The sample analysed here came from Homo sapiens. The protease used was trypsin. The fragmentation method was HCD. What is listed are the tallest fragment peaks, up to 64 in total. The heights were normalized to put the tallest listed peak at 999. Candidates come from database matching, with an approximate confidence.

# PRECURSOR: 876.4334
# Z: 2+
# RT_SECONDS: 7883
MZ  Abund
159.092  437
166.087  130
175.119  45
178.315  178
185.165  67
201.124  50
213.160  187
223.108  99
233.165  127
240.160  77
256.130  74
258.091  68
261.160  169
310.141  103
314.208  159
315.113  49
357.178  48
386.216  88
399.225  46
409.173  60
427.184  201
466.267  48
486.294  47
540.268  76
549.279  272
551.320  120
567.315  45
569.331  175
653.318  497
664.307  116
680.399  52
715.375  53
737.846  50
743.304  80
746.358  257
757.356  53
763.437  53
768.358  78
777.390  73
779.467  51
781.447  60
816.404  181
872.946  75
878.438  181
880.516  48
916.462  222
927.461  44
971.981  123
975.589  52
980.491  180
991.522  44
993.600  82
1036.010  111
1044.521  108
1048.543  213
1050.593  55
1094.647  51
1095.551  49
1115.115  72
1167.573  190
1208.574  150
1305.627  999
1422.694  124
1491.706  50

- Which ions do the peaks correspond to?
  y(11) (1305.627), y(11)++ (653.318), Imm-W (159.092), y(4) (549.279), y(12)++ (746.358), y(9) (1048.543), y(7) (878.438), b(2) (261.160), y(10) (1208.574), a(2) (233.165), y(5) (664.307), y(3) (386.216), y(6) (777.390), int(PC[Carbamidomethyl]) (258.091), y(12)-NH3++ (737.846), y(12) (1491.706), int(PC[Carbamidomethyl]G) (315.113), y(1) (175.119), y(8) (991.522)

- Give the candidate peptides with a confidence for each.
  IFWPC[Carbamidomethyl]GLTIDYPNR (near certain, 99%)

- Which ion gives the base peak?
  The ion at m/z 1305.627 is y(11), corresponding to the last 11 residues (PCGLTIDYPNR), charge 1+.

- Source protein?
  Low-density lipoprotein receptor-related protein 2 (LRP2, P98164), residues 1597 to 1610.

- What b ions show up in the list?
  b2.